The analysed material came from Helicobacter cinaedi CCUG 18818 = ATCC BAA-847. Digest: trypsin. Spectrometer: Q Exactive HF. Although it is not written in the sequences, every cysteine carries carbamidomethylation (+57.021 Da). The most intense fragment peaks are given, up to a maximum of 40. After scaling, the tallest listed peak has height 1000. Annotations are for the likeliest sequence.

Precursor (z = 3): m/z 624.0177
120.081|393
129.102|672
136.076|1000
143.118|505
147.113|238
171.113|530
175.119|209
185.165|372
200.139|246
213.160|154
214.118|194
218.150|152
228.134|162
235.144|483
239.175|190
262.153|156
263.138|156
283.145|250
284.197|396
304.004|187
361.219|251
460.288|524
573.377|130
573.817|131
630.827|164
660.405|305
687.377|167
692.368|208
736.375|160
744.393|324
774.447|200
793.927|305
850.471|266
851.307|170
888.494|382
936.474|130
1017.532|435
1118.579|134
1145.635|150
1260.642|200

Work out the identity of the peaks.
143.12  a2+
171.11  b2+
175.12  y1+
185.17  internal IV-CO
200.14  internal NL-CO
213.16  internal IV
214.12  internal VN
228.13  internal NL
262.15  y2+
284.20  b3+
361.22  y3+
460.29  y4+
573.38  y5+
630.83  y11++
660.41  y6+
687.38  y12++
744.39  y13++
774.45  y7+
793.93  y14++
850.47  y15++
888.49  y8+
1017.53  y9+
1145.64  y10+
1260.64  y11+

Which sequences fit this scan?
VAIVNLDKENNSIVVSR [99%]